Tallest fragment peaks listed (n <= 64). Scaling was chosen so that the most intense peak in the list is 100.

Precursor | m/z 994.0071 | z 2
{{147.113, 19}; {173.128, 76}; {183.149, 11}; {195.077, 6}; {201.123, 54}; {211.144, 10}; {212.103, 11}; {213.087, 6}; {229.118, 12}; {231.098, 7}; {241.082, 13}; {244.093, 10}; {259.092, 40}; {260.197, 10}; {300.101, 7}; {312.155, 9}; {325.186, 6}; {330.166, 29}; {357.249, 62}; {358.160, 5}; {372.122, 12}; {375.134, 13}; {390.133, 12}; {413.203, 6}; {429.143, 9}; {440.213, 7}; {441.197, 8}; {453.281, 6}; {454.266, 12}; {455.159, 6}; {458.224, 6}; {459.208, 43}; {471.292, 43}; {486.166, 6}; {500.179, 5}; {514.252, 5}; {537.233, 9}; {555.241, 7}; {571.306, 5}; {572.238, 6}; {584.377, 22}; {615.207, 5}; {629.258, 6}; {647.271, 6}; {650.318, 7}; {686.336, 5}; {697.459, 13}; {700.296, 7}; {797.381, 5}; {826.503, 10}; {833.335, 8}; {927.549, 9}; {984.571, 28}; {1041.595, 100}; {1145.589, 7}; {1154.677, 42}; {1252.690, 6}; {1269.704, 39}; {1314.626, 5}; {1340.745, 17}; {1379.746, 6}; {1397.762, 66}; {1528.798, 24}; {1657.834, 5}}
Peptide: TVEEMGADLGGTEILNPLK - 99%
Mods: none; Elemental formula: C85H143N21O31S; Precursor mass error: +0.8 ppm; Matched intensity: 88%; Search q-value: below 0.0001; Neutral mass: 1986.000 Da; Order not fixed by the main ion series: T1-V2
Marked peaks:
y1 +K	147.113
y2 +L	260.197
y3 +P	357.249
y4 +N	471.292
y5 +L	584.377
y6 +I	697.459
y7 +E	826.503
y8 +T	927.549
y9 +G	984.571
y10 +G	1041.595
y11 +L	1154.677
y12 +D	1269.704
y13 +A	1340.745
y14 +G	1397.762
y15 +M	1528.798
y16 +E	1657.834
b2 +TV	201.123
b3 +E	330.166
b4 +E	459.208
b6 +MG	647.271
b8 +AD	833.335
y4-H2O	453.281
y4-NH3	454.266
y14-H2O	1379.746
b3-H2O	312.155
b4-H2O	441.197
b5-H2O	572.238
b6-H2O	629.258
b7-H2O	700.296
a2	173.128
internal-PL-CO	183.149
internal-PL	211.144
internal-NP	212.103
internal-TE-H2O	213.087
internal-VE	229.118
internal-TE	231.098
internal-EE-H2O	241.082
internal-GAD	244.093
internal-EE	259.092
internal-LNP	325.186
internal-VEE	358.160
internal-EEM-H2O	372.122
internal-MGAD	375.134
internal-EEM	390.133

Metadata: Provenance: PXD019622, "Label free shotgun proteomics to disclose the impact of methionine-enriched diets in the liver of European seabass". Sample source (organism): Dicentrarchus labrax. Sample details: material: liver; time: 85 days of feeding. The sample was digested using trypsin. Note that the instrument was Q Exactive.